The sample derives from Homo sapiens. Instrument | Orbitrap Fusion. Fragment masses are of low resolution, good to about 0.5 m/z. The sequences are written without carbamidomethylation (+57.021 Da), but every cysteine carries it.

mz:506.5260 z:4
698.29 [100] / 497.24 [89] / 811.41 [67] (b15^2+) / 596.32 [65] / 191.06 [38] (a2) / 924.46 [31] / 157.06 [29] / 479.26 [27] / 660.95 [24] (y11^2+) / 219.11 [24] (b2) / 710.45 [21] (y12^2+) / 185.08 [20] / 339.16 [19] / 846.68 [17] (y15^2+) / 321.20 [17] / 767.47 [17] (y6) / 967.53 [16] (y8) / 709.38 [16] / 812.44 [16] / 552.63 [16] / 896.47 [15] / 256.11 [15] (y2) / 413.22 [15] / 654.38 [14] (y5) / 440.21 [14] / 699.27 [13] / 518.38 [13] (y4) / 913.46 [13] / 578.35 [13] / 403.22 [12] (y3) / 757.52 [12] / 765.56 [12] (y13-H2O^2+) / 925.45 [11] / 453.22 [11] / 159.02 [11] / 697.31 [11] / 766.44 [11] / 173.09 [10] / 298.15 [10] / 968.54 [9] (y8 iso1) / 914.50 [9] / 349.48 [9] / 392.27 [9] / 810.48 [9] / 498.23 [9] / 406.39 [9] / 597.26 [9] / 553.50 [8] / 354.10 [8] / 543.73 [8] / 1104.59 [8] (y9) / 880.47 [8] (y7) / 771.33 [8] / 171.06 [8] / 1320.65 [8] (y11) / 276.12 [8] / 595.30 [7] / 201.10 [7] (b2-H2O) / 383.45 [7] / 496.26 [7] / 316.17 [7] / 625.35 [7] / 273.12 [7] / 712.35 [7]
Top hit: FAIGSQVSEHSIIK[+8.0142]DFTK[+8.0142] (99%)
Modified residues: a heavy SILAC label on K14 and a heavy SILAC label on K18
Formula: C79[13C]12H143N19[15N]4O28
Bond coverage: 12 of 17
Neutral mass: 2022.075 Da
Stretches of unproven order: F1-A2, G4-Q6, S8-E9, T17-K18